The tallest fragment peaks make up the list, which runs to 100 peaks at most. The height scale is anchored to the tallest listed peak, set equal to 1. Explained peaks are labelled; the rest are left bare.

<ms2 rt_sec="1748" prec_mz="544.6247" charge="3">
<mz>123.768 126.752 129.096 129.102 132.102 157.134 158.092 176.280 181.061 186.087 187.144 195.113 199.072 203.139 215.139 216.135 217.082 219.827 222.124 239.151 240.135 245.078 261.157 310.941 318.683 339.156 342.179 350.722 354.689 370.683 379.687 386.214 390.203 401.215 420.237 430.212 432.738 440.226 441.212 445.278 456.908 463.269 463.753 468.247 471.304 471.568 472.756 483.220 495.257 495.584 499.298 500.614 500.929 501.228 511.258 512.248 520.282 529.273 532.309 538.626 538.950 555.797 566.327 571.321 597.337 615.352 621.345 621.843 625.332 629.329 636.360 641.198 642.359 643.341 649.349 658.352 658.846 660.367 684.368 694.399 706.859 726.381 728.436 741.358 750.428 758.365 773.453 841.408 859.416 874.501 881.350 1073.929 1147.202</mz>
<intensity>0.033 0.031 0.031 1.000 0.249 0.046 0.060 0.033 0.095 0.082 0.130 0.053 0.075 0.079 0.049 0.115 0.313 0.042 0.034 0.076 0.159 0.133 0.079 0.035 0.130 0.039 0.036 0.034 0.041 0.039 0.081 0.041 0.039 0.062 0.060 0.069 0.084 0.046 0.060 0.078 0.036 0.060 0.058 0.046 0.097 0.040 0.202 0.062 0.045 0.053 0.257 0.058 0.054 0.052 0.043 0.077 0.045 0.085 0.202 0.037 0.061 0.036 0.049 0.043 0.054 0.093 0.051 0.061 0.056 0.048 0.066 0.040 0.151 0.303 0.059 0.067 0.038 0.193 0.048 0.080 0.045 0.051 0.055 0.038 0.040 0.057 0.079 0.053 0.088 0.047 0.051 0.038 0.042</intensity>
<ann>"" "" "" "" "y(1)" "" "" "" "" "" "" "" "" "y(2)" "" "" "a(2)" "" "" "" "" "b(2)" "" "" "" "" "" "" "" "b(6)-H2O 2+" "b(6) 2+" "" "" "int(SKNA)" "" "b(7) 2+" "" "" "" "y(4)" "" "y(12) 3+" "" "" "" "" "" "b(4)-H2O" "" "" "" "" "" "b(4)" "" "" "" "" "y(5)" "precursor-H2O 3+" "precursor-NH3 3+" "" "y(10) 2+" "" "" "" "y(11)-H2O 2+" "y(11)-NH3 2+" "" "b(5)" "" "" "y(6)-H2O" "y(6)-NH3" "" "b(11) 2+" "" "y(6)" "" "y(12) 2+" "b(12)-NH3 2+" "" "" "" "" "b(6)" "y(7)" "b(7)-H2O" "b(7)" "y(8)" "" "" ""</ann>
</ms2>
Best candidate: DEKQKETIQSKNAL, 99%
Molecular formula: C68H118N20O26
Error: -0.2 ppm
Matched intensity: 38%
Cleavages seen: 11 of 13
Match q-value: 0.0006
Observed mass: 1630.852 Da
Residues whose order the peaks leave open: D1-E2, K3-Q4

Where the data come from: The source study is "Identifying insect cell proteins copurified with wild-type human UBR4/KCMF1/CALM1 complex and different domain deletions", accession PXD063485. This one is from Trichoplusia ni. Peptides were produced with Asp-N as the protease. Tandem mass spectra were obtained on Orbitrap Exploris 480 by means of HCD fragmentation.